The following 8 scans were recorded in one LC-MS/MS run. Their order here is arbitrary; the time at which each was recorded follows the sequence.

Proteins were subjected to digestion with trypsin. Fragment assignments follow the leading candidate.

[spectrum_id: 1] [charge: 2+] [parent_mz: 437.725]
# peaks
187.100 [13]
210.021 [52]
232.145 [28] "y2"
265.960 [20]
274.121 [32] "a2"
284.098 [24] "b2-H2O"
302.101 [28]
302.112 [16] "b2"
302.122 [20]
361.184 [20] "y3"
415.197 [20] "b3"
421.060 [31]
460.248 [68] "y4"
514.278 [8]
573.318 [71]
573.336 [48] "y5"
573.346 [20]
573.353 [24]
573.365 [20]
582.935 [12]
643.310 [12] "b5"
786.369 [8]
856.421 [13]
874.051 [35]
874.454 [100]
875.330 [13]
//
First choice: DWLVEGR (95%)
RT (min): 37.3

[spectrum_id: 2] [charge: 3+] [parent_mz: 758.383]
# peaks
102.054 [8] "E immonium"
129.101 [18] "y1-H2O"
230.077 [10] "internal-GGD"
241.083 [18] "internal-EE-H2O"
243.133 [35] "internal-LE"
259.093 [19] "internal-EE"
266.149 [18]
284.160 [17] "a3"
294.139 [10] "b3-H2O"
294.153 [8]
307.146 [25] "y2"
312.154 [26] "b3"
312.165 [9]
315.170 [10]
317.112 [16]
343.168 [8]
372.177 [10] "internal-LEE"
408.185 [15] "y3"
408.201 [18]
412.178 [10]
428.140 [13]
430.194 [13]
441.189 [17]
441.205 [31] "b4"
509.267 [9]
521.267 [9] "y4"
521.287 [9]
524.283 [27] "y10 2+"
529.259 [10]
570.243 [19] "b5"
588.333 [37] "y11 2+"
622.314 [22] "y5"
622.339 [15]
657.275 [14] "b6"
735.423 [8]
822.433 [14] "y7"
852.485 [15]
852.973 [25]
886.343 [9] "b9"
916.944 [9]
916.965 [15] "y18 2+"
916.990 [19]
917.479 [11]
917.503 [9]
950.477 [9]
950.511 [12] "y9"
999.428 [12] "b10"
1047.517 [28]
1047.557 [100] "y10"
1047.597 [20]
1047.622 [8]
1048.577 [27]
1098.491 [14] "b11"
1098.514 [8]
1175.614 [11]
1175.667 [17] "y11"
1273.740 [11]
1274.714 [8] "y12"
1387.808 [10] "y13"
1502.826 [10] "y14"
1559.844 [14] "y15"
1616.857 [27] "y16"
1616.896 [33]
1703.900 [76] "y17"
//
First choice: (pyro)-QSLEESGGDLVKPGASLTLTC(cam)K (99%)
RT (min): 52.1

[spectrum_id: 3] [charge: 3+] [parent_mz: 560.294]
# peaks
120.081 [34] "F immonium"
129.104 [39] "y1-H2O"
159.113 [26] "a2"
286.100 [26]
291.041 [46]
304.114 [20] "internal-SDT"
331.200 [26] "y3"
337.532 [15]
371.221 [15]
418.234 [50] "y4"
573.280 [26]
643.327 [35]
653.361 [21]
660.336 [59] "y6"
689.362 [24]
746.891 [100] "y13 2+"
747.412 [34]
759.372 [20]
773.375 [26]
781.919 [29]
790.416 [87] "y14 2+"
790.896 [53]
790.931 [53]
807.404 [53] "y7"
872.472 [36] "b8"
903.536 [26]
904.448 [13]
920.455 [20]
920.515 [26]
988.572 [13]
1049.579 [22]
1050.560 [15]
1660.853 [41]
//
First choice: VSDTVKEIFQNSPSK (99%)
RT (min): 38.9

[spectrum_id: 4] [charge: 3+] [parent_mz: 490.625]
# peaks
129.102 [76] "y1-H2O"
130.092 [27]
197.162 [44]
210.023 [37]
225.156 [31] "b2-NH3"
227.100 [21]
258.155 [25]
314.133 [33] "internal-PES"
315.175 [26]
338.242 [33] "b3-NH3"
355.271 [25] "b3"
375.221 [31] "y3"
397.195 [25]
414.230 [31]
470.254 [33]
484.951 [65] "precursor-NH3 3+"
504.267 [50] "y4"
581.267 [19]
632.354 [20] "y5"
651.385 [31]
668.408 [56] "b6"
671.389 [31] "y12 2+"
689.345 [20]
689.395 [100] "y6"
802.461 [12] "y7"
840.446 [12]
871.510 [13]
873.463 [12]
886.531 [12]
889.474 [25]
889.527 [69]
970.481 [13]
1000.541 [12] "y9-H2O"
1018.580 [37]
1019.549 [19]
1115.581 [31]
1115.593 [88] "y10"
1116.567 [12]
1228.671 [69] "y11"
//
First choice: KIIPESIGKEVEK (99%)
RT (min): 31.3

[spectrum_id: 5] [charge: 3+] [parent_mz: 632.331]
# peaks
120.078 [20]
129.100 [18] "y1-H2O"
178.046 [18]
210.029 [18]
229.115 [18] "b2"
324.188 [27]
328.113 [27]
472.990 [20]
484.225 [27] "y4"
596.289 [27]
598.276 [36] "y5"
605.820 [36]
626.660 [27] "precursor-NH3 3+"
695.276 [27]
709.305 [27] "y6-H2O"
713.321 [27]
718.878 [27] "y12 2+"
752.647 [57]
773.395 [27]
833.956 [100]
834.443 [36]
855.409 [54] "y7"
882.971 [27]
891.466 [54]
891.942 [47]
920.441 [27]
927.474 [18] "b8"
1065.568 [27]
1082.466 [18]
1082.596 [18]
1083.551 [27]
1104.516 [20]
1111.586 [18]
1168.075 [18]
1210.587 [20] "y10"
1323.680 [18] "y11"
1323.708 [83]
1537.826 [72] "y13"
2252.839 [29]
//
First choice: LDETILQNIKENYSSK (99%)
RT (min): 50.1

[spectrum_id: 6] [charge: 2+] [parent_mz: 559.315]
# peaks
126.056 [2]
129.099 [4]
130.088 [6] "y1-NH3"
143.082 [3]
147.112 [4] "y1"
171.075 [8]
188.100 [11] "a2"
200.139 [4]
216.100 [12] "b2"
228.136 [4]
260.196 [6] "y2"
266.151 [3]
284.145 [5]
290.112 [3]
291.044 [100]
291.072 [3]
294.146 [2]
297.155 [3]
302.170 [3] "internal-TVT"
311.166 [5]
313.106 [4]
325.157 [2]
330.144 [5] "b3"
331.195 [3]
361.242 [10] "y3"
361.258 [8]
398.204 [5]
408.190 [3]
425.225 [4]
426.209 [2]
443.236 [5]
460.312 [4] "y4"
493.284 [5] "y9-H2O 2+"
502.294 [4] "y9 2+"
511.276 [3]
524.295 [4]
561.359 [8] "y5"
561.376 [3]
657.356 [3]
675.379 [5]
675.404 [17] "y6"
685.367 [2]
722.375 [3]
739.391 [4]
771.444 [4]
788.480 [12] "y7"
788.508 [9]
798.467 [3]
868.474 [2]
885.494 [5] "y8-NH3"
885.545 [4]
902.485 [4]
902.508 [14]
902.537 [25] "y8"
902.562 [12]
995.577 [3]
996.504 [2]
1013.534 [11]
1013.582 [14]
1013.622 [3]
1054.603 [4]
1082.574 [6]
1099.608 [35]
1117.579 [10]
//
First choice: NTNLNTVTLK (99%)
RT (min): 29.8

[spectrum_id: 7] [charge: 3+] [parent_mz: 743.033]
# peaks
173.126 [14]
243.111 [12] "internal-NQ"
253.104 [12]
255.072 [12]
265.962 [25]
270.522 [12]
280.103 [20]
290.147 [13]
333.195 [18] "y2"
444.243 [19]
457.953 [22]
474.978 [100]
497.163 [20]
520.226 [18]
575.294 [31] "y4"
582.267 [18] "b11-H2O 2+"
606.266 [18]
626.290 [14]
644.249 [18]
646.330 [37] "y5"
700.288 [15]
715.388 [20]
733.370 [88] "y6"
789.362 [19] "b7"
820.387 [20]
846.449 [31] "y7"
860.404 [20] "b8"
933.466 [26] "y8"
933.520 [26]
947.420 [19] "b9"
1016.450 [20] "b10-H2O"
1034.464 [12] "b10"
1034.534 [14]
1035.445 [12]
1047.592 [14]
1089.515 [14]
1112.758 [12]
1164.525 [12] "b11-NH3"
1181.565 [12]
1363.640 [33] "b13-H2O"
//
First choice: (pyro)-QSNNKYAASSFLSLSANQWK (99%)
RT (min): 60.9

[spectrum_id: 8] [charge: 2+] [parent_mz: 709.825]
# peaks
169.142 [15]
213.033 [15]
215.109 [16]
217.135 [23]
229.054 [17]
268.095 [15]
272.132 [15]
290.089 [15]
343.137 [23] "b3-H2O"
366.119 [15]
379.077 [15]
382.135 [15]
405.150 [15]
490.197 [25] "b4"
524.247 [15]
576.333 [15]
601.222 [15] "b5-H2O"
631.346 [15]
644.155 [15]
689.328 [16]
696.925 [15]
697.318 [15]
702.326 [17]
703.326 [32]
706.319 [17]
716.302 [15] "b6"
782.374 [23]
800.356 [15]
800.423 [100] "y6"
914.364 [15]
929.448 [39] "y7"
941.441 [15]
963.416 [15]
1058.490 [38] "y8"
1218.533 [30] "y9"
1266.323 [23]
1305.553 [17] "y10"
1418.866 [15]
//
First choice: ISC(cam)EEPFSFFR (99%)
RT (min): 60.8